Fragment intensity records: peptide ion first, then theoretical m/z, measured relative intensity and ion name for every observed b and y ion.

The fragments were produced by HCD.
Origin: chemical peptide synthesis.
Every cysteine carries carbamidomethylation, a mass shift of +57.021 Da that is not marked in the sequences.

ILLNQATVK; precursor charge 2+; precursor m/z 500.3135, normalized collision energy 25
147.113 : 0.030 (y1), 227.175 : 0.470 (b2), 246.181 : 0.020 (y2), 340.259 : 0.030 (b3), 347.229 : 0.030 (y3), 387.229 : 0.070 (y7 2+), 418.266 : 0.030 (y4), 443.771 : 0.070 (y8 2+),
546.325 : 0.050 (y5), 660.367 : 0.280 (y6), 773.452 : 1.000 (y7), 886.536 : 0.190 (y8)

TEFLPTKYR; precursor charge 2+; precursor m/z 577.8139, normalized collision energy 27
175.119 : 0.020 (y1), 231.098 : 0.410 (b2), 332.692 : 0.130 (y5 2+), 338.182 : 0.020 (y2), 378.166 : 0.530 (b3), 389.235 : 0.060 (y6 2+), 462.769 : 0.250 (y7 2+), 491.250 : 0.060 (b4),
527.290 : 0.060 (y8 2+), 567.325 : 0.030 (y4), 664.378 : 1.000 (y5), 777.462 : 0.150 (y6), 924.530 : 0.250 (y7)

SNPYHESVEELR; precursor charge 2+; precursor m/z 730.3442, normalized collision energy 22
202.082 : 0.050 (b2), 288.203 : 0.080 (y2), 299.135 : 0.040 (b3), 417.246 : 0.020 (y3), 462.198 : 0.030 (b4), 499.749 : 0.070 (y8 2+), 546.288 : 0.020 (y4), 599.257 : 0.050 (b5),
629.807 : 1.000 (y10 2+), 645.357 : 0.020 (y5), 686.828 : 0.030 (y11 2+), 728.300 : 0.060 (b6), 732.389 : 0.080 (y6), 861.431 : 0.140 (y7), 914.400 : 0.020 (b8), 998.490 : 0.170 (y8),
1161.553 : 0.040 (y9), 1172.485 : 0.060 (b10), 1258.606 : 0.070 (y10)

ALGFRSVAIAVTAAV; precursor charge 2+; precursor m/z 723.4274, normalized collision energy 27
118.086 : 0.048 (y1), 185.128 : 0.048 (b2), 189.123 : 0.310 (y2), 260.160 : 0.095 (y3), 361.208 : 0.214 (y4), 401.732 : 0.048 (b8 2+), 458.274 : 0.238 (b9 2+), 460.277 : 0.048 (y5),
493.793 : 1.000 (b10 2+), 529.322 : 0.071 (y11 2+), 543.327 : 0.571 (b11 2+), 593.851 : 0.786 (b12 2+), 629.369 : 0.167 (b13 2+), 664.888 : 0.167 (b14 2+), 731.420 : 0.119 (b7), 802.457 : 0.238 (b8),
915.541 : 0.738 (b9), 986.578 : 0.762 (b10), 1057.636 : 0.071 (y11), 1085.647 : 0.619 (b11), 1186.694 : 0.214 (b12), 1257.731 : 0.143 (b13)

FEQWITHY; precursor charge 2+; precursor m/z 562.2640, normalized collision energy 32
182.081 : 0.190 (y1), 267.140 : 0.020 (y4 2+), 277.118 : 0.550 (b2), 319.140 : 0.940 (y2), 360.179 : 0.020 (y5 2+), 405.177 : 0.250 (b3), 420.188 : 1.000 (y3), 424.208 : 0.030 (y6 2+),
533.272 : 0.500 (y4), 591.256 : 0.060 (b4), 719.351 : 0.610 (y5), 847.410 : 0.330 (y6), 976.452 : 0.200 (y7)

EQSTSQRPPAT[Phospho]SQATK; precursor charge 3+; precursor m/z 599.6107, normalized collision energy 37
147.113 : 1.000 (y1), 248.160 : 0.970 (y2), 258.108 : 0.420 (b2), 319.198 : 0.530 (y3), 490.726 : 0.180 (y9 2+), 534.288 : 0.360 (y5), 676.322 : 0.520 (y12 2+), 726.846 : 0.210 (y13 2+),
770.362 : 0.240 (y14 2+), 980.445 : 0.310 (y9)

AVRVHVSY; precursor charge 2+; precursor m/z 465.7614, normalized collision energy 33
171.113 : 0.020 (b2), 182.081 : 0.220 (y1), 269.113 : 0.270 (y2), 282.174 : 0.400 (b5 2+), 327.214 : 0.070 (b3), 331.708 : 0.140 (b6 2+), 375.224 : 0.290 (b7 2+), 426.282 : 0.050 (b4),
563.341 : 1.000 (b5), 662.410 : 0.160 (b6), 749.442 : 0.030 (b7), 760.410 : 0.040 (y6)

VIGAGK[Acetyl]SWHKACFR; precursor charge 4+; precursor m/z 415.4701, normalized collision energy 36
175.119 : 0.170 (y1), 213.160 : 0.080 (b2), 270.181 : 0.010 (b3), 322.187 : 0.070 (y2), 341.179 : 0.060 (y5 2+), 409.708 : 0.550 (y6 2+), 421.213 : 0.040 (y9 3+), 440.221 : 0.050 (y10 3+),
482.218 : 0.240 (y3), 502.748 : 0.120 (y7 2+), 546.264 : 0.310 (y8 2+), 553.255 : 0.900 (y4), 631.317 : 0.120 (y9 2+), 659.827 : 0.450 (y10 2+), 681.350 : 1.000 (y5), 695.346 : 0.050 (y11 2+),
723.857 : 0.120 (y12 2+), 818.409 : 0.680 (y6), 1004.488 : 0.200 (y7), 1091.520 : 0.310 (y8)

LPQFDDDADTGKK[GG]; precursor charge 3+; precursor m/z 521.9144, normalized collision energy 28
211.144 : 0.100 (b2), 261.156 : 0.120 (y1), 274.164 : 0.110 (y4 2+), 331.677 : 0.090 (y5 2+), 339.203 : 0.070 (b3), 367.196 : 0.020 (y6 2+), 389.251 : 0.260 (y2), 424.709 : 0.020 (y7 2+),
446.272 : 0.390 (y3), 486.271 : 0.080 (b4), 547.320 : 0.470 (y4), 601.298 : 0.130 (b5), 613.270 : 0.040 (y10 2+), 662.347 : 0.530 (y5), 677.299 : 0.020 (y11 2+), 716.325 : 0.320 (b6),
733.384 : 0.090 (y6), 831.352 : 1.000 (b7), 848.411 : 0.020 (y7), 902.389 : 0.180 (b8), 963.438 : 0.020 (y8), 1017.416 : 0.310 (b9), 1078.465 : 0.020 (y9)

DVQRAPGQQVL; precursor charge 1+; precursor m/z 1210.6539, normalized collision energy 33
215.103 : 0.030 (b2), 343.161 : 0.070 (b3), 499.262 : 0.620 (b4), 570.299 : 0.460 (b5), 641.362 : 0.890 (y6), 712.399 : 0.230 (y7), 724.374 : 0.040 (b7), 852.432 : 0.050 (b8),
868.500 : 0.100 (y8), 980.491 : 0.100 (b9), 996.559 : 0.040 (y9), 1079.559 : 0.130 (b10), 1095.627 : 1.000 (y10)